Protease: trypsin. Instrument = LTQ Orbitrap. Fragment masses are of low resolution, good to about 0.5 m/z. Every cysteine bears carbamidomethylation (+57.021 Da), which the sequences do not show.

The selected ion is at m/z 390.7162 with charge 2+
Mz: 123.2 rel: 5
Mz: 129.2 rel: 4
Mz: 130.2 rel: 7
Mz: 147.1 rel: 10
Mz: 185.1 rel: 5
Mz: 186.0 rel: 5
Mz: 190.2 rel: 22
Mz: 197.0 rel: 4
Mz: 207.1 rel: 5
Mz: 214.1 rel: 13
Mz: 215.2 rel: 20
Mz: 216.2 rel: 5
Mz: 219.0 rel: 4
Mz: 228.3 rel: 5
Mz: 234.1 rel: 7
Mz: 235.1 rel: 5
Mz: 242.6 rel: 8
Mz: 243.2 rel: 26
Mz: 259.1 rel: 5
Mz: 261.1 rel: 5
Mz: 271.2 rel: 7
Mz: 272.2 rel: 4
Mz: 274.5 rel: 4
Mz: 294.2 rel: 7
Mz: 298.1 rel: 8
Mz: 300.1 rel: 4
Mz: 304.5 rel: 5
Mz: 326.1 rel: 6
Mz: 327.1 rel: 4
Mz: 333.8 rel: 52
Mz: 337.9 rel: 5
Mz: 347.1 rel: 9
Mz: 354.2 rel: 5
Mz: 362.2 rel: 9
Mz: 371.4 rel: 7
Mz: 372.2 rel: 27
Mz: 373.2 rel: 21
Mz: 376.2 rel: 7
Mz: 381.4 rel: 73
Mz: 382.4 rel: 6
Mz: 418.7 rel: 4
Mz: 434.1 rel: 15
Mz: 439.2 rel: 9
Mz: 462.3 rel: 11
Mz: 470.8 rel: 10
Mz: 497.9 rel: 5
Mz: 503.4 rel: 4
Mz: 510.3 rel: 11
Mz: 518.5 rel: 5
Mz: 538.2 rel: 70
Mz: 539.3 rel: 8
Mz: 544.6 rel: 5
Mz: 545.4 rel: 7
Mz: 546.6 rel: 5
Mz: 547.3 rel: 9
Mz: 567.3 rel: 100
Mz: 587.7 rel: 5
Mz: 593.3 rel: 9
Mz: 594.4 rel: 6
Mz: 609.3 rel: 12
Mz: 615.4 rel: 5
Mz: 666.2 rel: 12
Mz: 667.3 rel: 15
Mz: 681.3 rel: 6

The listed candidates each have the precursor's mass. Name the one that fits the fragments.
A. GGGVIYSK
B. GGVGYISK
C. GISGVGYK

Option B: GGVGYISK. Matched fragment ions of the b and y series: 9 for A, 12 for B and 3 for C.

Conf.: confident
Peak assignments:
567.3: y5
381.4: parent-H2O 2+
333.8: y6 2+
434.1: b5
214.1: b3
510.3: y4
147.1: y1
547.3: b6
362.2: y7 2+
347.1: y3
234.1: y2
271.2: b4
186.0: a3